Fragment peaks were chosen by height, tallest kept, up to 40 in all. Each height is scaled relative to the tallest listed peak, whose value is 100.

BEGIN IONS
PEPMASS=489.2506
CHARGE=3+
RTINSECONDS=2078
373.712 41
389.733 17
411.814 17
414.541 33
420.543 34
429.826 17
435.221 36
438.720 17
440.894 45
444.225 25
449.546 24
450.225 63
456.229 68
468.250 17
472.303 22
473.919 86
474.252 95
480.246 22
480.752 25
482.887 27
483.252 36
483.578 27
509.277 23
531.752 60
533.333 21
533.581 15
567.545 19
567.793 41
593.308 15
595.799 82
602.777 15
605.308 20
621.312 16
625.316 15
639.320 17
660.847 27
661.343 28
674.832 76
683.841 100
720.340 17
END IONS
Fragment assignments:
y7^2	373.712
y9^2	509.277
b5	605.308
b6	720.340
b7^2	438.720
b9^2	531.752
b10^2	595.799
b11^2	639.320
b12^2	674.832
prec-H2O^3	483.252
prec-NH3^3	483.578
Assignment: YGVERDRADKSAV
ID confidence: 0.99
Mods: none; Chemical formula: C61H100N20O22; Mass error: -1.5 ppm; Bond coverage: 8 of 12; Protein match: Hematopoietic lineage cell-specific protein (HCLS1, P14317); Observed mass: 1464.730 Da; Order not fixed by the main ion series: Y1-E4, A8-D9

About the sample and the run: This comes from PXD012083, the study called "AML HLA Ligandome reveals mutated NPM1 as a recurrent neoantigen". Biological source: Homo sapiens. Sample details: material: peripheral blood mononuclear cells; clinical group: acute myeloid leukemia; extract: HLA-bound peptides (immunoprecipitation). Undigested sample; no protease applied. Fragmentation was carried out by CID.